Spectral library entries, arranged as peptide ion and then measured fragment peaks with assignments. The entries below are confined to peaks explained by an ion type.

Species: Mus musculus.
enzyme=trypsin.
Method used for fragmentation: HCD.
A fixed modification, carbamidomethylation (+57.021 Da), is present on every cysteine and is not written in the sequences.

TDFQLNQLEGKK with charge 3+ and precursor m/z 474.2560
101.071 | 41 immonium Q,
102.055 | 7 immonium E,
120.081 | 100 immonium F,
129.103 | 60 y1-H2O,
130.087 | 24 y1-NH3,
147.113 | 38 y1,
189.088 | 44 a2,
199.072 | 5 b2-H2O,
217.083 | 43 b2,
275.209 | 6 y2,
332.231 | 24 y3,
346.143 | 6 b3-H2O,
356.194 | 7 QLN internal,
364.152 | 6 b3,
391.163 | 7 DFQ internal,
443.263 | 11 y4-H2O,
461.274 | 30 y4,
492.211 | 12 b4,
520.301 | 13 y9-H2O++,
520.792 | 13 y9-NH3++,
574.359 | 26 y5,
602.841 | 5 y10++,
603.342 | 7 y10++ iso1,
685.391 | 9 y6-NH3,
702.418 | 10 y6,
799.436 | 9 y7-NH3,
816.461 | 30 y7,
929.545 | 30 y8,
1040.579 | 7 y9-NH3,
1057.607 | 5 y9
Match probability: 90%